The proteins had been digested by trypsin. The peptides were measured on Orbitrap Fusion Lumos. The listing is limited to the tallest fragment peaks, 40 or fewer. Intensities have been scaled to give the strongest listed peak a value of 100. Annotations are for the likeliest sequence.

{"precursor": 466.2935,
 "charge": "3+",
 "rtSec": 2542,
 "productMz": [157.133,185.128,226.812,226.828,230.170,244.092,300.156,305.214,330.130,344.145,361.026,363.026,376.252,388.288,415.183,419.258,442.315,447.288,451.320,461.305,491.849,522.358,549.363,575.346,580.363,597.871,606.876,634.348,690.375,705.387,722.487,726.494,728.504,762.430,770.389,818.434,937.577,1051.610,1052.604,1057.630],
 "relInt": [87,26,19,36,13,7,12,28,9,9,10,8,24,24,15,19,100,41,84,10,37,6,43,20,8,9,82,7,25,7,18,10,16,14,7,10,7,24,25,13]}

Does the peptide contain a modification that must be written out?
Yes, a TMTpro tag on K6 and a TMTpro tag on K7.

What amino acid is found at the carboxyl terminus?
K = lysine.

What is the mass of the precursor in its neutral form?
Subtract 1.00728 from the m/z and multiply the result by 3: 1395.859 Da.

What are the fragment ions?
451.320 is y_1, 442.315 is y_2++, 491.849 is y_3++, 549.363 is y_4++, 606.876 is y_5++, 185.128 is b_2, 300.156 is b_3, 415.183 is b_4, 597.871 is y_5-H2O++, 157.133 is a_2, 330.130 is int DDV, 344.145 is int LDD, 762.430 is int DDVK[TMTpro], 305.214 is whole tag

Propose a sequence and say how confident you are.
ALDDVK[TMTpro]K[TMTpro] - 99%

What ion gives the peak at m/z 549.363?
At m/z 549.363 the ion is y_4++, which denotes the last 4 residues (DVKK), charge 2+.